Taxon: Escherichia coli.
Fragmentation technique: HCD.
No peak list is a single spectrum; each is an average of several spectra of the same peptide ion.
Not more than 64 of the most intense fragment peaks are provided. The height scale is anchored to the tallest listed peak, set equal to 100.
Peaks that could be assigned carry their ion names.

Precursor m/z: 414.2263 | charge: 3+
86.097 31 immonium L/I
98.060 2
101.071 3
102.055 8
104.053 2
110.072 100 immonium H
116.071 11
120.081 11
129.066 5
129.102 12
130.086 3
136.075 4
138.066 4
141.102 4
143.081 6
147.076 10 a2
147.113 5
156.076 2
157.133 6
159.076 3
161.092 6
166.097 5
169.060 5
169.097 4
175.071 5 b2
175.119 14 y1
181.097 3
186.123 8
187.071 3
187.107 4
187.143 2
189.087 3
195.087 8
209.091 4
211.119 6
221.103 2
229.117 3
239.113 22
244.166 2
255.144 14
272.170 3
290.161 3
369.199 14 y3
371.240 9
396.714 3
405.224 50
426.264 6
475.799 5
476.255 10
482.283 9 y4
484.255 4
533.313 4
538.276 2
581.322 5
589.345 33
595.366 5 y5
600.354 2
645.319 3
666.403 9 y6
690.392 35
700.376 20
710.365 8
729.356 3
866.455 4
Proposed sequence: SSDVK(+58.01)ALLGHR
Estimated confidence: 99%
Modifications: carboxymethylation on K5
Chemical formula: C52H89N17O18
Calculated mass: 1239.6571 Da
Share of listed intensity explained: 33%
Cleavages seen: 6 of 10
Protein: Glutamate synthase [NADPH] large chain (gltB, P09831)
Organism: Escherichia coli
Residues the ladder does not order: D3-K5, G9-H10